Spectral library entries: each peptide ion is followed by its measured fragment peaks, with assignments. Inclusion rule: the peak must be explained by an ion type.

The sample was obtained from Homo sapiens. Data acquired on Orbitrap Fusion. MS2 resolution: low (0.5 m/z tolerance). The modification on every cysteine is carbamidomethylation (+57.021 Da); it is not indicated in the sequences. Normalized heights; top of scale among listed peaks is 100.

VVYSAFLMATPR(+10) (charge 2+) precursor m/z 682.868
```text
  120.15|12 imm(F)
  136.08|58 imm(Y)
  171.14|90 a2
  185.12|16 y1
  199.12|55 b2
  264.12|15 y2-H2O
  282.16|25 y2
  362.18|7 b3
  383.25|14 y3
  431.20|5 b4-H2O
  436.20|5 y4-H2O
  454.26|24 y4
  585.33|51 y5
  586.32|10 y5 13C
  639.32|5 a6
  698.40|46 y6
  699.36|10 y6 13C
  845.46|68 y7
  846.41|27 y7 13C
  916.48|48 y8
  917.52|15 y8 13C
  1003.53|75 y9
  1004.50|30 y9 13C
  1148.57|8 y10-H2O
  1166.51|100 y10
  1167.54|66 y10 13C
  1265.54|5 y11
```
Confidence in the match: secure, 99%

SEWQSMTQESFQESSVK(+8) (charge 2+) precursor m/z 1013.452
```text
  159.05|100 imm(W)
  189.09|8 a2
  199.12|7 b2-H2O
  217.09|16 b2
  254.14|7 y2
  341.24|12 y3
  385.24|12 b3-H2O
  403.16|20 b3
  428.29|26 y4
  429.26|7 y4 13C
  531.26|8 b4
  557.32|17 y5
  558.30|6 y5 13C
  600.34|13 b5-H2O
  618.34|11 b5
  668.42|8 y6-NH3
  685.42|15 y6
  803.55|8 y14-H2O(2+)
  832.47|16 y7
  833.44|10 y7 13C
  919.48|34 y8
  920.46|18 y8 13C
  1048.50|29 y9
  1049.50|21 y9 13C
  1159.55|12 y10-NH3
  1160.48|10 y10-NH3 13C
  1176.58|19 y10
  1177.57|14 y10 13C
  1260.70|7 y11-NH3
  1277.60|46 y11
  1278.64|39 y11 13C
  1408.65|18 y12
  1409.59|19 y12 13C
  1477.66|7 y13-H2O
  1478.62|8 y13-NH3
  1495.65|44 y13
  1496.69|41 y13 13C
  1606.66|7 y14-NH3
```
Confidence in the match: secure, 99%

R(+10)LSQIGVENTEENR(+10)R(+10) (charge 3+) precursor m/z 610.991
```text
  167.09|6 y1-H2O
  185.08|20 y1
  233.09|18 y3(2+)
  297.79|12 y4(2+)
  469.62|17 y7(2+)
  495.24|16 b4
  496.33|7 b4 13C
  576.30|10 y4-H2O
  590.40|13 b5-H2O
  605.23|100 precursor-H2O(3+)
  665.34|24 b6
  666.27|11 b6 13C
  705.26|7 y5-H2O
  764.43|13 b7
  776.48|14 y13(2+)
  806.39|7 y6-H2O
  824.02|16 b14(2+) or y14-H2O(2+)
  833.10|34 y14(2+)
  893.44|17 b8
  894.41|7 b8 13C
  1049.39|7 y8-H2O
```
Confidence in the match: secure, 99%